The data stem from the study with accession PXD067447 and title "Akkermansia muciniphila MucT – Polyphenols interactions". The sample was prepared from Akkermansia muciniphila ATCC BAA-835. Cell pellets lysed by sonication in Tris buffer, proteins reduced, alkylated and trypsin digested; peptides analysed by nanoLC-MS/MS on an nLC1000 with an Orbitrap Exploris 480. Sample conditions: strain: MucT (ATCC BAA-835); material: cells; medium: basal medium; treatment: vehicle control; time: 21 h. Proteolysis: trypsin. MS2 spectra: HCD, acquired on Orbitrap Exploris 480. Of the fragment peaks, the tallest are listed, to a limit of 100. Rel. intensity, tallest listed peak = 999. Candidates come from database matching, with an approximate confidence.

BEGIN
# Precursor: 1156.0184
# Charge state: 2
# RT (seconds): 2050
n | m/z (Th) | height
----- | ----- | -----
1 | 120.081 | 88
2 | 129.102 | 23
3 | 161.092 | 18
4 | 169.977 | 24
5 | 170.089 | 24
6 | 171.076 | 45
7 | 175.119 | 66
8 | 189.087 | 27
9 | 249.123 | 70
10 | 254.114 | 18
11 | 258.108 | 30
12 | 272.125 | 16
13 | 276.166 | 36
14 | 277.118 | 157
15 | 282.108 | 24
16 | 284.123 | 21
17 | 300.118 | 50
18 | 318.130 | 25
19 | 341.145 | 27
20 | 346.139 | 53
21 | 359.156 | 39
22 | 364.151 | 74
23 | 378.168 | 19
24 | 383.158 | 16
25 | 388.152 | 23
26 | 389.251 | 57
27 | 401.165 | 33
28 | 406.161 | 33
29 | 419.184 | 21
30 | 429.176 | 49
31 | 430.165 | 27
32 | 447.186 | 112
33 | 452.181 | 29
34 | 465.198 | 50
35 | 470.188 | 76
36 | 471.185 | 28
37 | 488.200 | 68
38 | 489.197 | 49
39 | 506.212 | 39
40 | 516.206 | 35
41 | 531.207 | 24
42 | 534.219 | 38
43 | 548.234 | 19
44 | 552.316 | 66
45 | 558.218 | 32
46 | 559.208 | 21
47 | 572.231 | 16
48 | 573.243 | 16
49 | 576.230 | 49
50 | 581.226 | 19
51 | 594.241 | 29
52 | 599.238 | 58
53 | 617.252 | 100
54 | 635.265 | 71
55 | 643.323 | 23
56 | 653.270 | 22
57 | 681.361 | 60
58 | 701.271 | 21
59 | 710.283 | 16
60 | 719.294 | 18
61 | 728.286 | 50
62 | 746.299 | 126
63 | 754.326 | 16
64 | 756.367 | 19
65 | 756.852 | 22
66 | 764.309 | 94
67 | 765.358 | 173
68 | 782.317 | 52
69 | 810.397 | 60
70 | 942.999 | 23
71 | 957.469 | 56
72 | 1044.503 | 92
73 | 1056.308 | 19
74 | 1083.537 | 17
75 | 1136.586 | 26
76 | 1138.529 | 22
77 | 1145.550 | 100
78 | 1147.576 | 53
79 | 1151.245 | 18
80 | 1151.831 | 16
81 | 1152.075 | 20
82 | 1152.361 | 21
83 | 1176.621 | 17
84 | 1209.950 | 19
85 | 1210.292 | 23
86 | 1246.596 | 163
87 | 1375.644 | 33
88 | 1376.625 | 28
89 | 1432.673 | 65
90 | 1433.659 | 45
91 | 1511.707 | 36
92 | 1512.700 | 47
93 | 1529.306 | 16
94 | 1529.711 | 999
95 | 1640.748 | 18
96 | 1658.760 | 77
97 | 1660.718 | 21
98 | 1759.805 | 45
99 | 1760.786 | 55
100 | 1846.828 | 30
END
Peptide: FESTSTEPGETTSFEEYLTR
Posterior probability: 99%
Modified residues: none; Chemical formula: C100H147N23O40; Calculated monoisotopic mass: 2310.0176 Da; Backbone bonds with an ion: 18 of 19; Species: Akkermansia muciniphila
Peak assignments: 1529.71 [y13], 765.36 [y13++], 1246.60 [y10], 277.12 [b2], 447.19 [b4-H2O], 1145.55 [y9], 764.31 [b7-H2O], 1044.50 [y8], 120.08 [Imm-F], 1658.76 [y14], 364.15 [b3], 635.27 [b6-H2O], 249.12 [a2], 552.32 [y4], 175.12 [y1], 1432.67 [y12], 810.40 [y6], 681.36 [y5], 389.25 [y3], 957.47 [y7], 346.14 [b3-H2O], 782.32 [b7], 300.12 [internal-EST-H2O], 465.20 [b4], 1512.70 [y13-NH3], 171.08 [internal-ST-H2O], 1759.81 [y15], 534.22 [b5-H2O], 1511.71 [y13-H2O], 276.17 [y2], 406.16 [internal-FEE], 1375.64 [y11], 1846.83 [y16], 189.09 [internal-ST], 318.13 [internal-EST], 388.15 [internal-FEE-H2O], 756.85 [y13-NH3++], 653.27 [b6], 284.12 [internal-EPG], 1640.75 [y14-H2O], 161.09 [internal-ST-CO], 754.33 [a7]